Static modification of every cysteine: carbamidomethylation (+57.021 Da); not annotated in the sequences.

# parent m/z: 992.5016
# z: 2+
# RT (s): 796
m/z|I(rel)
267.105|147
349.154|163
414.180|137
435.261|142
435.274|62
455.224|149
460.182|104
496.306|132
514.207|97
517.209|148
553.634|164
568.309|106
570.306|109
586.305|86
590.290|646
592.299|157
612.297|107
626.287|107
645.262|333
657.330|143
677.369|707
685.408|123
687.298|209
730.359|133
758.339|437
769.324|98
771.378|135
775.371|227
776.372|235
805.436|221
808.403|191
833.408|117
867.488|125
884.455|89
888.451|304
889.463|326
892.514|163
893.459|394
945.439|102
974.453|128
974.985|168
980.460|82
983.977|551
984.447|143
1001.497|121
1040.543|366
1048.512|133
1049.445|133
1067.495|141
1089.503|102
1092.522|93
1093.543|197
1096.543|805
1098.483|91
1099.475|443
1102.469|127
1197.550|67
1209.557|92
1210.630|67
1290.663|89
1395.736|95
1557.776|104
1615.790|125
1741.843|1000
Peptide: LQQGYNAIGFSQGGQFLR
Confidence in the match: probable
Next best: none
Mods: none
Elemental formula: C89H134N26O26
Matched intensity: 33%
Backbone bonds with an ion: 7 of 17
Protein: Palmitoyl-protein thioesterase 1 (Ppt1, O88531)
Location: 105-122
Species: Mus musculus
Measured neutral mass: 1982.989 Da
Interpreted peaks: y3 = 435.274; y6 = 677.369; y7 = 805.436; y10 = 1096.543; y14 = 1557.776; b5 = 590.290; b7 = 775.371; b8 = 888.451; b6-NH3 = 687.298; b7-NH3 = 758.339; parent-NH3++ = 983.977

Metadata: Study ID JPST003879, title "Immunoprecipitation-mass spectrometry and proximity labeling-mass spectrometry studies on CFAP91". The material is from Mus musculus. Enzymatic digestion was performed using trypsin.